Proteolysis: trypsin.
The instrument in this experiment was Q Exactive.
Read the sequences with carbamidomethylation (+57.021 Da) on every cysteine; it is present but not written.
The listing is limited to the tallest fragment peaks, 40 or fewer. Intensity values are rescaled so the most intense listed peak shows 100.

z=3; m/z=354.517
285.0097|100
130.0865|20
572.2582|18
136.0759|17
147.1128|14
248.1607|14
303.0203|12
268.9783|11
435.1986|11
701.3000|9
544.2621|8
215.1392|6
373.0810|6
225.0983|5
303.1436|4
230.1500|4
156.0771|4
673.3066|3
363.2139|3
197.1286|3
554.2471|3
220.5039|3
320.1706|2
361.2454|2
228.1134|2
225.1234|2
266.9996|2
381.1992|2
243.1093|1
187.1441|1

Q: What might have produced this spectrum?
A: YRDHEITK
Estimated probability: 99%
Not ruled out: nothing close

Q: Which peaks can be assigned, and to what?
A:
m/z 130.0865: y1-NH3
m/z 136.0759: imm. Y
m/z 147.1128: y1
m/z 187.1441: int. IT-CO
m/z 197.1286: int. IT-H2O
m/z 215.1392: int. IT
m/z 230.1500: y2-H2O
m/z 248.1607: y2
m/z 303.1436: b2-NH3
m/z 320.1706: b2
m/z 361.2454: y3
m/z 435.1986: b3
m/z 544.2621: a4
m/z 554.2471: b4-H2O
m/z 572.2582: b4
m/z 673.3066: a5
m/z 701.3000: b5

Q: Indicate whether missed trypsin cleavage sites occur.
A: Total missed: 1 (after R2).

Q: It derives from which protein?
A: Kallikrein B1 (KLKB1, A0A5F5PM23), residues 912 to 919.